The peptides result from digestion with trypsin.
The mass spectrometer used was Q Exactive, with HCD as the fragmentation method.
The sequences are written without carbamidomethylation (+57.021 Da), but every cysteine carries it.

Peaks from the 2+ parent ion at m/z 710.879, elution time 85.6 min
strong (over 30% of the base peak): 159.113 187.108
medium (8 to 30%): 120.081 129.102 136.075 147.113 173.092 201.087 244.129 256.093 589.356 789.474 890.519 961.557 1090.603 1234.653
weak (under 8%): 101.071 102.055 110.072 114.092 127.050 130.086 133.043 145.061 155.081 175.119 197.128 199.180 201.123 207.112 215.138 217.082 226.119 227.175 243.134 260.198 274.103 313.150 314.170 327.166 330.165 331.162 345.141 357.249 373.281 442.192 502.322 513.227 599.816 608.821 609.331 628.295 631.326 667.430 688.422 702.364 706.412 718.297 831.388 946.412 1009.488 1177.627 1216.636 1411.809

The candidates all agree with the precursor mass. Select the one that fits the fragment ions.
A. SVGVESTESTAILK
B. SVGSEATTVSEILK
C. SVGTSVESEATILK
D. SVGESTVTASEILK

Answer B: SVGSEATTVSEILK. The counts of b and y ions that match are 7 for A, 15 for B, 7 for C and 10 for D.

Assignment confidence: 99%
Interpreted peaks:
102.055,Imm-E
127.050,int. GS-H2O
129.102,y1-H2O
130.086,y1-NH3
145.061,int. GS
147.113,y1
155.081,int. AT-H2O
159.113,a2
173.092,int. AT
187.108,b2
199.180,int. IL-CO
201.087,int. EA
201.123,int. TV
215.138,int. EI-CO
217.082,int. SE
226.119,b3-H2O
227.175,int. IL
243.134,int. EI
244.129,b3
256.093,int. GSE-H2O
260.198,y2
274.103,int. GSE
313.150,b4-H2O
330.165,int. SEI
331.162,b4
345.141,int. GSEA
373.281,y3
442.192,b5-H2O
502.322,y4
513.227,b6-H2O
589.356,y5
608.821,y12-H2O++
688.422,y6
702.364,parent-NH3++
789.474,y7
890.519,y8
961.557,y9
1090.603,y10
1177.627,y11
1216.636,y12-H2O
1234.653,y12